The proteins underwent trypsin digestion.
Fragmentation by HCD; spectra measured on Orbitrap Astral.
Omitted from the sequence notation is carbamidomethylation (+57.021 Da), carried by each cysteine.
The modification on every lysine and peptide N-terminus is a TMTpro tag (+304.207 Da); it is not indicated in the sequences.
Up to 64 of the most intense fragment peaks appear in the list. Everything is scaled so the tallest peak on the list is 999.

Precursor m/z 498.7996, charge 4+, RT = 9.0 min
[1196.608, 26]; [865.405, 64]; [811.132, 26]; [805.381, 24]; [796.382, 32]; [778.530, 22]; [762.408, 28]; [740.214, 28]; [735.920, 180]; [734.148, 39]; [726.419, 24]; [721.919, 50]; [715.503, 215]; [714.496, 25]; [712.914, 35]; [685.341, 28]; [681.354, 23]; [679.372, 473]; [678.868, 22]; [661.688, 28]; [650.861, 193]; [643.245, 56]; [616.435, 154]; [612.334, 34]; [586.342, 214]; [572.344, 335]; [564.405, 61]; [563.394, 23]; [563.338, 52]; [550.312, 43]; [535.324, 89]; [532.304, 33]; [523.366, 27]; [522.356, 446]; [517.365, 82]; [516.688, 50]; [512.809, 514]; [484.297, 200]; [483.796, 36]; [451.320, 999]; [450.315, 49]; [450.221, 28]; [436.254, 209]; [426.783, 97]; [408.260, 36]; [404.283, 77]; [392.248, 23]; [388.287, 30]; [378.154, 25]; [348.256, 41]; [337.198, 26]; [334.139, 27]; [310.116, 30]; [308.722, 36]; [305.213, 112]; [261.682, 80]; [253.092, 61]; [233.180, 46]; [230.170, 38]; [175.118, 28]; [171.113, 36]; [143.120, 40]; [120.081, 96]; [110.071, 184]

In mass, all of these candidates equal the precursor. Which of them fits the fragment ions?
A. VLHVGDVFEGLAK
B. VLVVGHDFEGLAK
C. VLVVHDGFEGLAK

Candidate C. b and y ions matched in the spectrum: 10 for A, 12 for B and 14 for C.

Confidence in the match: high
Assignments: Imm-H at 110.071, Imm-F at 120.081, int. GL at 171.113, int. HD at 253.092, y2++ at 261.682, cleaved tag at 305.213, int. HDG at 310.116, int. GFE at 334.139, b1 at 404.283, b5++ at 426.783, y1 at 451.320, b6++ at 484.297, b7++ at 512.809, b2 at 517.365, y2 at 522.356, b8++ at 586.342, b3 at 616.435, b9++ at 650.861, b10++ at 679.372, b4 at 715.503, b11++ at 735.920